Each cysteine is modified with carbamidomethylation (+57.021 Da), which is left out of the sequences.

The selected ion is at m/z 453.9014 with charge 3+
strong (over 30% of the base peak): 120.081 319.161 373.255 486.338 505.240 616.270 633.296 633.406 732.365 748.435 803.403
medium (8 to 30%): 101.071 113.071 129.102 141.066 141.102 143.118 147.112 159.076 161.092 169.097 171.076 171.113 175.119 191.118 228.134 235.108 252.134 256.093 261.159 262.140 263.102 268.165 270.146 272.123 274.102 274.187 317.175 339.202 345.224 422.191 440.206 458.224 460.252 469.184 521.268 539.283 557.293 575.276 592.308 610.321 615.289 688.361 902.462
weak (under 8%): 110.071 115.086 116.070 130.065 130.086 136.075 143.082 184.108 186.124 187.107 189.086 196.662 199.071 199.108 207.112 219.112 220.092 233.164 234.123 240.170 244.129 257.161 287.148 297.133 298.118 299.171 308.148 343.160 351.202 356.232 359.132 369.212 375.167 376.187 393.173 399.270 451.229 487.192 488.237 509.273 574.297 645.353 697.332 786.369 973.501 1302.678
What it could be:
1. TSTPAVAVQWGDK [0.99]
Modifications: none
Molecular formula: C60H94N16O20
Calculated monoisotopic mass: 1358.6830 Da
Error: -0.5 ppm
Share of listed intensity explained: 40%
Backbone bonds with an ion: 10 of 12
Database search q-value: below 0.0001
From protein: Pre-mRNA-processing factor 19 (SMACR_02058, A0A8S8ZQC8)
Residues: 447-459
Precursor neutral mass: 1358.682 Da
Order taken from the database: T1-S2, T3-P4
Assigned peaks:
imm Q 101.07
y1-H2O 129.10
y1-NH3 130.09
y1 147.11
a2 161.09
b2-H2O 171.08
b2 189.09
y2-H2O 244.13
internal-TPA-H2O 252.13
y2 262.14
internal-PAV 268.17
internal-TPA 270.15
b3-H2O 272.12
internal-AVQ 299.17
y5-H2O^2+ 308.15
y3 319.16
internal-PAVA 339.20
internal-WGD 359.13
internal-TPAV 369.21
b5-H2O 440.21
b5 458.22
internal-QWGD 487.19
y4 505.24
b6-H2O 539.28
b6 557.29
b7-H2O 610.32
y5-H2O 615.29
y5-NH3 616.27
y5 633.30
y6 732.37
y7-NH3 786.37
y7 803.40
y8 902.46
y9 973.50
Another precursor seems to contribute: GTDFIVVR, charge 2, m/z 453.76; its peaks: b2 159.08, y1 175.12, b3 274.10, y2 274.19, y3 373.26, y4 486.34, y5 633.41, y6 748.44

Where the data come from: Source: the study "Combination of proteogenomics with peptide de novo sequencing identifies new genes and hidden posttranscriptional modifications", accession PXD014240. This sample is of Sordaria macrospora origin. Conditions of this sample: strain: R19027 (wild type); genotype: wild type; genome: PRJNA391581; material: mycelium; time: 7 days; medium: BMM liquid medium; method: trypsin digestion, pH 8. Protease for the digest: trypsin.